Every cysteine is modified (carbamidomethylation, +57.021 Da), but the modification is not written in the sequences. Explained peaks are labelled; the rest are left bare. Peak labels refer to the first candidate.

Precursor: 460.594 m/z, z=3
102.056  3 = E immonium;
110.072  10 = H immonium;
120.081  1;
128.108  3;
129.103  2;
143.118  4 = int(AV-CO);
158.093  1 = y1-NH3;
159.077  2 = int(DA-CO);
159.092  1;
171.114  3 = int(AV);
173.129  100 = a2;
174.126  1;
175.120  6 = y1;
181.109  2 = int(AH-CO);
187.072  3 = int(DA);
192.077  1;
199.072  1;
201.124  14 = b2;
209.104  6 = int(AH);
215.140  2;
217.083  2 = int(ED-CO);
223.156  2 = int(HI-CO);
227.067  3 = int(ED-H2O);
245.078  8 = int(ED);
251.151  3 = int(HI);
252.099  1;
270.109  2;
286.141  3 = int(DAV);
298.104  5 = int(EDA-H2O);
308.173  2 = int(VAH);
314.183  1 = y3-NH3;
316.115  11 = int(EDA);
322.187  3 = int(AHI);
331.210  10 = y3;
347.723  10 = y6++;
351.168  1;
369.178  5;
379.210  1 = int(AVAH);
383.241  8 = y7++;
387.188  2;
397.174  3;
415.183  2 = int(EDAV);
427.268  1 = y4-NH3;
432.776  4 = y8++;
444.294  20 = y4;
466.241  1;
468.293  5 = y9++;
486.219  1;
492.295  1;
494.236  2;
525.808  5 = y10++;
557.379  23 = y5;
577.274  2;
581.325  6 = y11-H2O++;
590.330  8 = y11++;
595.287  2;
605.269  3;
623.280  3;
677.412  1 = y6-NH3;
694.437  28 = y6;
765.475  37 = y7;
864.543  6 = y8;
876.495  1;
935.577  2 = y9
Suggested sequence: SLEDAVAHILGVR (near certain, 99%)
PTMs: none
Formula: C60H102N18O19
Share of listed intensity explained: 89%
Cleavages seen: 10 of 12
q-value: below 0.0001

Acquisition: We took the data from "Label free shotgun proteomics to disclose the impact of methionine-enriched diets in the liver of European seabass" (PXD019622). Organism: Dicentrarchus labrax. Sample conditions: material: liver; time: 85 days of feeding. The sample was digested using trypsin. The mass spectrometer was Q Exactive.